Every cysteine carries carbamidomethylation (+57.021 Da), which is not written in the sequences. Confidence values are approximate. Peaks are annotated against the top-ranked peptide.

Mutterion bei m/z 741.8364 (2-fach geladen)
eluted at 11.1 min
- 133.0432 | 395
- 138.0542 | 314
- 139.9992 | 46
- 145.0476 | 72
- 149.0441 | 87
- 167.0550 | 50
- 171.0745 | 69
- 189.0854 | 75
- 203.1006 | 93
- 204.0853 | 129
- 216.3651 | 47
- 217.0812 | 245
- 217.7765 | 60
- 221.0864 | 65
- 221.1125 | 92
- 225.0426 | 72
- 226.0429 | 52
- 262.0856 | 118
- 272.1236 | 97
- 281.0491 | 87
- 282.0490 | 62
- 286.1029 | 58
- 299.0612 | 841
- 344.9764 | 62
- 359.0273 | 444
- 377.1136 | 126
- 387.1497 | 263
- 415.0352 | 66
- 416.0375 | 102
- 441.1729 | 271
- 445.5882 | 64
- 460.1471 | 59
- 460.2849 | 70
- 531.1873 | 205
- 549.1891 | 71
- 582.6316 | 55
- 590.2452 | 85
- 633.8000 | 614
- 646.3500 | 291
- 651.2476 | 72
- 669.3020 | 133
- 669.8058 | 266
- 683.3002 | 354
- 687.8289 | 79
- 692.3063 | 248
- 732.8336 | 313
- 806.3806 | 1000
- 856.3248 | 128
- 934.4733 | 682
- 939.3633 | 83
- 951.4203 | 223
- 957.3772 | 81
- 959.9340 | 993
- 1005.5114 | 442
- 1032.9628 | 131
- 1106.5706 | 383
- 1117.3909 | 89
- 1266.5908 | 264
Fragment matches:
460.28	y4
646.35	y6
806.38	y7
934.47	y8
1005.51	y9
1106.57	y10
1266.59	y11
633.80	y11++
217.08	b2
377.11	b3
549.19	b5
590.25	b10++
683.30	b12++
460.15	b4-H2O
531.19	b5-H2O
189.09	a2
732.83	parent-H2O++
262.09	internal CT
133.04	C(cam) immonium
Candidate: SECTAKCGERSVV (confidence 0.99)
Elemental formula: C57H99N19O23S2; Bonds covered: 9 of 12; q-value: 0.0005; From protein: ADAMTS-like protein 2 (Adamtsl2, Q7TSK7); Position in protein: 701-713; Taxon: Mus musculus

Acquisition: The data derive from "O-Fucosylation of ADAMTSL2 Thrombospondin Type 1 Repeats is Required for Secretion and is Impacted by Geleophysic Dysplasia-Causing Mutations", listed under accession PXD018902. Sample source (organism): Mus musculus. Sample details: strain: HEK293T (expression host); material: purified recombinant ADAMTSL2-Myc-6xHis protein. The protease here was chymotrypsin. Acquired on Q Exactive with HCD.